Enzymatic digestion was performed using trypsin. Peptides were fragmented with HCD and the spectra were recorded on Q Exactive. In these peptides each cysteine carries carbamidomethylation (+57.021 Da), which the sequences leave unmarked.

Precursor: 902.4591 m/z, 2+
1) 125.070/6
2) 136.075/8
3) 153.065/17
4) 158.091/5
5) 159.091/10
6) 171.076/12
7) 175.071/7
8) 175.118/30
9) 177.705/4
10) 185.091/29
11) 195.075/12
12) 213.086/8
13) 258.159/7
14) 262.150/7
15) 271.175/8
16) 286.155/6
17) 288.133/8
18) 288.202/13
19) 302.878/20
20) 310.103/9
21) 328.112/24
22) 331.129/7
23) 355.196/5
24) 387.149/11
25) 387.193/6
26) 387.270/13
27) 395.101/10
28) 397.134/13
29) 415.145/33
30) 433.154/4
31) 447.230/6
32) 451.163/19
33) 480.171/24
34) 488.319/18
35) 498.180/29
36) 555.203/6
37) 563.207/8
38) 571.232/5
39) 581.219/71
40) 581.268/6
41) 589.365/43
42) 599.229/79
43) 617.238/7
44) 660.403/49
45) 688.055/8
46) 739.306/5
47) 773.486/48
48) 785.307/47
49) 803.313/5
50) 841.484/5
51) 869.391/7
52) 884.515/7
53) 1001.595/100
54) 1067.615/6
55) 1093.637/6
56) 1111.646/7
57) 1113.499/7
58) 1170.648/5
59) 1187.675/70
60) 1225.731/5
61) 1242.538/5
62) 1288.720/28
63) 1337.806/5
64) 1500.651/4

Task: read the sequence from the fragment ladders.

The precursor ion at m/z 902.4591 carries charge 2+, so its neutral mass is 1802.904 Da.

Reading the y ions from the C-terminus, with water plus a proton (19.018) as the start:
y1 175.118: +156.100 = R
y2 288.202: +113.084 = L/I
y3 387.270: +99.068 = V
y4 488.319: +101.049 = T
y5 589.365: +101.046 = T
y6 660.403: +71.038 = A
y7 773.486: +113.083 = L/I
y9 1001.595: +228.109 = a gap, perhaps D + L/I, or E + V, or M + P
y10 1187.675: +186.080 = W
y11 1288.720: +101.045 = T
From the last y ion to the whole peptide (MH+): 515.19 = residues not identified by this step

b ions, from the N-terminus, starting at a proton (1.007):
b2 213.086: +212.079 = a gap, perhaps D + P
b3 328.112: +115.026 = D
b4 415.145: +87.033 = S
b6 617.238: +202.093 = a gap, perhaps A + M, or T + T
b7 803.313: +186.075 = W

Joining the ladders at b 415.145 and y 1288.720: 101.05 = T

Reading, N- to C-terminus: <212.079>DSTTW<228.109>LATTVLR (unresolved stretches are given as masses). Any L could be I.

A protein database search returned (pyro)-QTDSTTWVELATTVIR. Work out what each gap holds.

212.079 Da is (pyro)-QT, whose residues add up to 212.080.
228.109 Da is VE, whose residues add up to 228.111.
The whole peptide comes to 1802.905 Da, against 1802.904 measured.

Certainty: very strong
Annotated peaks:
  1001.595 y9
  599.229 b6-H2O
  1187.675 y10
  660.403 y6
  773.486 y7
  785.307 b7-H2O
  589.365 y5
  415.145 b4
  175.118 y1
  185.091 a2
  498.180 b5-H2O
  1288.720 y11
  328.112 b3
  488.319 y4
  288.202 y2
  387.270 y3
  397.134 b4-H2O
  195.075 b2-H2O
  387.149 a4
  159.091 imm. W
  310.103 b3-H2O
  288.133 TW internal
  213.086 b2
  271.175 y2-NH3
  884.515 y8-H2O
  617.238 b6
  258.159 WV-CO internal
  286.155 WV internal
  1170.648 y10-NH3
  158.091 y1-NH3
  803.313 b7